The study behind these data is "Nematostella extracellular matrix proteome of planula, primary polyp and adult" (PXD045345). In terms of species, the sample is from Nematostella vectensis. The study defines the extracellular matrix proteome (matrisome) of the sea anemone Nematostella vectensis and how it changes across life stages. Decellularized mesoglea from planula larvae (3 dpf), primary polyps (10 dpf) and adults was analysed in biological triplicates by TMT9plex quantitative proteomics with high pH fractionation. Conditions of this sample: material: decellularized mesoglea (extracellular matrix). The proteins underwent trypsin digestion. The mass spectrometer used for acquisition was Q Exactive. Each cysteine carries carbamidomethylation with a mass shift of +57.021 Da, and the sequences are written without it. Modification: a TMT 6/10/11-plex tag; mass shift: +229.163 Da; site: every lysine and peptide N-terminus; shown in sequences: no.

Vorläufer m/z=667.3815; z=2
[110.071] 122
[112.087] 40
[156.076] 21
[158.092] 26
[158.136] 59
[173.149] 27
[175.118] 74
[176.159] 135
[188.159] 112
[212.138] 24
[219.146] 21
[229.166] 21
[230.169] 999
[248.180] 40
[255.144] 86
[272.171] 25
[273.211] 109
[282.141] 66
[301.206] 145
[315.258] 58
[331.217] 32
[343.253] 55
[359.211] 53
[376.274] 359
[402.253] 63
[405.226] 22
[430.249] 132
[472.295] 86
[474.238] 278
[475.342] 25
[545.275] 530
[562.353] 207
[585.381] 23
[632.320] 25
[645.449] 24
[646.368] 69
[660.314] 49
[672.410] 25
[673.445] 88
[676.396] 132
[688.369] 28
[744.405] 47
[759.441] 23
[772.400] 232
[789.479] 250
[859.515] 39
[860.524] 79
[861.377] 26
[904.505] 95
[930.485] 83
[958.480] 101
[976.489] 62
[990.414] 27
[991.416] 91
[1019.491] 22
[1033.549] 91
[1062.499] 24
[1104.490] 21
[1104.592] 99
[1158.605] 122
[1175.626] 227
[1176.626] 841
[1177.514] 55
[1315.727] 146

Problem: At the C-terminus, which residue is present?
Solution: Lysine, symbol K.

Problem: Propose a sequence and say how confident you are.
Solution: AEDLNWK (very strong)

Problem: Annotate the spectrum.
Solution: y1 (376.27), y2 (562.35), y3 (676.40), y4 (789.48), y5 (904.51), y6 (1033.55), b1 (301.21), b2 (430.25), b3 (545.28), b5 (772.40), b6 (958.48), a1 (273.21), a2 (402.25), a5 (744.41), a6 (930.49), intact tag (230.17)

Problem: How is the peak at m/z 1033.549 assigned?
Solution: At m/z 1033.549: y6, corresponding to the last 6 residues (EDLNWK), charge 1+.